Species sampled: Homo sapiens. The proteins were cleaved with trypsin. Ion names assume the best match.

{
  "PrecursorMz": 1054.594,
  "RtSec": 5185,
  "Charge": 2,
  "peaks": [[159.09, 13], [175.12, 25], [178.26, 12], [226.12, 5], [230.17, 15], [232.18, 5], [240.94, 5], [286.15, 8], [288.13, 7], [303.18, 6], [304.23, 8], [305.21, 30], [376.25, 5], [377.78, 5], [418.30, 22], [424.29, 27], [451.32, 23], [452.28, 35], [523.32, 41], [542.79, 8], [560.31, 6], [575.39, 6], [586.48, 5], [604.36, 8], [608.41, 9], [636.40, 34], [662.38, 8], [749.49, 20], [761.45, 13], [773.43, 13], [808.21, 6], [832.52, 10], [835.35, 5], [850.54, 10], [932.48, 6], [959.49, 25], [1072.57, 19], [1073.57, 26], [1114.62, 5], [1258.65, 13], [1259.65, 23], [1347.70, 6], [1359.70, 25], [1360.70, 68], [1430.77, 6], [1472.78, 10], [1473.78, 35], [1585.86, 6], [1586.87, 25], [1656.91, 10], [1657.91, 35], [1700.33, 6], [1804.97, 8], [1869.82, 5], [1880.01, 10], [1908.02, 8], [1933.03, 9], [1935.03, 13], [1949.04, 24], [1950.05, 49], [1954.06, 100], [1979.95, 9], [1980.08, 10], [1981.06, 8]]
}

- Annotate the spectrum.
  175.12 y1, 303.18 y2, 560.31 y5, 773.43 y7, 959.49 y9, 1072.57 y10, 1258.65 y11, 1359.70 y12, 1472.78 y13, 1585.86 y14, 1656.91 y15, 452.28 b1, 523.32 b2, 636.40 b3, 749.49 b4, 850.54 b5, 286.15 y2-NH3, 832.52 b5-H2O, 424.29 a1, 608.41 a3, 159.09 Imm-W, 305.21 cleaved tag

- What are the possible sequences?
  1. [+304.2071]-FALITWIGENVSGLQR (prob. 99%)

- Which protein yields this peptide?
  Coactosin-like protein (COTL1, Q14019), residues 76 to 91.

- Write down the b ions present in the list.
  b1, b2, b3, b4 and b5.